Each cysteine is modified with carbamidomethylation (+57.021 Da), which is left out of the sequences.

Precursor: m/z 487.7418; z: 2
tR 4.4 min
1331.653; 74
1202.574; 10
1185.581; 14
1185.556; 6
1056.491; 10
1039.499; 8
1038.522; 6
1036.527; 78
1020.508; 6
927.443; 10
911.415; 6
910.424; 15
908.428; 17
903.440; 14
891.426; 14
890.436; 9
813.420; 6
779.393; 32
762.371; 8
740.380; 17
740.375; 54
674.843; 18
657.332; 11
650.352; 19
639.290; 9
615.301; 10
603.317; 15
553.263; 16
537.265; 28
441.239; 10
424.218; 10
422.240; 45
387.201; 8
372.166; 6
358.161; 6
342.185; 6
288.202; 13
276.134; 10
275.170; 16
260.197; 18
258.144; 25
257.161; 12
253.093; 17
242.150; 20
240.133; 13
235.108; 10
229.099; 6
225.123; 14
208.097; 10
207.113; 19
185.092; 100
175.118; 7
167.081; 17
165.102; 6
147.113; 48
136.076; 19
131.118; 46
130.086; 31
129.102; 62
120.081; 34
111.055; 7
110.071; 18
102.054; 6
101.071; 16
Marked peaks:
147.113 y(1)
260.197 y(2)
603.317 y(5)
740.375 y(6)
903.440 y(7)
235.108 b(2)
372.166 b(3)
129.102 y(1)-H2O
130.086 y(1)-NH3
207.113 a(2)
110.071 immonium H
136.076 immonium Y
Assignment: AYHDPMLK
Chance of being right: 0.98
Elemental formula: C44H67N11O12S
Mass error: -0.1 ppm
Intensity explained: 25%
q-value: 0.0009
Measured neutral mass: 973.469 Da

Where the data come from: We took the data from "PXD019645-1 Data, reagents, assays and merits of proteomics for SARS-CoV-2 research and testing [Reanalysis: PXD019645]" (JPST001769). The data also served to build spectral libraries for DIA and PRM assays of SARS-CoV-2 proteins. Proteins were proteolysed with trypsin. Source instrument: Orbitrap Fusion Lumos.